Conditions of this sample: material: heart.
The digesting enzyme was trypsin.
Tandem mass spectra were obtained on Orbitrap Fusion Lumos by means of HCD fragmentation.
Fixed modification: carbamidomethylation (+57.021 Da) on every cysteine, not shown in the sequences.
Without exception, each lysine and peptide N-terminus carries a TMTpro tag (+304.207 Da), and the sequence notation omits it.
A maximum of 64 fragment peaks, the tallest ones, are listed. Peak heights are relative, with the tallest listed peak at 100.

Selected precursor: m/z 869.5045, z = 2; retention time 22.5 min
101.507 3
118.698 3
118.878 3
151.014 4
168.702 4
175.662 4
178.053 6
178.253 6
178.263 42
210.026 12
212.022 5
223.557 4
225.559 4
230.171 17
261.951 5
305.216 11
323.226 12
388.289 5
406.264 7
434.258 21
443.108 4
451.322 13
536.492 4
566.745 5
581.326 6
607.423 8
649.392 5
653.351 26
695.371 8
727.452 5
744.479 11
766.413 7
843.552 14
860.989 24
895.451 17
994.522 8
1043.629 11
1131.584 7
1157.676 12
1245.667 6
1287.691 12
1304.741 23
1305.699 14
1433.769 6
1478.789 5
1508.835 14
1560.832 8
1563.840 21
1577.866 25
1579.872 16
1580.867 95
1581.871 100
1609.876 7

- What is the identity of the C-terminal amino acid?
  Lysine (K)

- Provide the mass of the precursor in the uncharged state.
  M = (m/z − 1.00728) × 2 = 1736.994 Da.

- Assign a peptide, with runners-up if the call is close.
  * EFNAEVHRK (prob. 90%)

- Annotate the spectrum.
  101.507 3 unassigned
118.698 3 unassigned
118.878 3 unassigned
151.014 4 unassigned
168.702 4 unassigned
175.662 4 unassigned
178.053 6 unassigned
178.253 6 unassigned
178.263 42 unassigned
210.026 12 unassigned
212.022 5 unassigned
223.557 4 unassigned
225.559 4 unassigned
230.171 17 unassigned
261.951 5 unassigned
305.216 11 intact tag
323.226 12 unassigned
388.289 5 unassigned
406.264 7 a1
434.258 21 b1
443.108 4 unassigned
451.322 13 y1
536.492 4 unassigned
566.745 5 unassigned
581.326 6 b2
607.423 8 y2
649.392 5 unassigned
653.351 26 unassigned
695.371 8 b3
727.452 5 y3-NH3
744.479 11 y3
766.413 7 b4
843.552 14 y4
860.989 24 precursor-NH3^2
895.451 17 b5
994.522 8 b6
1043.629 11 y6
1131.584 7 b7
1157.676 12 y7
1245.667 6 unassigned
1287.691 12 b8
1304.741 23 y8
1305.699 14 unassigned
1433.769 6 unassigned
1478.789 5 unassigned
1508.835 14 unassigned
1560.832 8 unassigned
1563.840 21 unassigned
1577.866 25 unassigned
1579.872 16 unassigned
1580.867 95 unassigned
1581.871 100 unassigned
1609.876 7 unassigned

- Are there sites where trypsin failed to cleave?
  The sequence shows 1: after R8.

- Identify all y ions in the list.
  y1, y2, y3, y4, y6, y7 and y8.

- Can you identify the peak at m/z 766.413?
  m/z: 766.413 | Ion: b4 | Description: the first 4 residues (EFNA), charge 1+

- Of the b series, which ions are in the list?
  b1, b2, b3, b4, b5, b6, b7 and b8.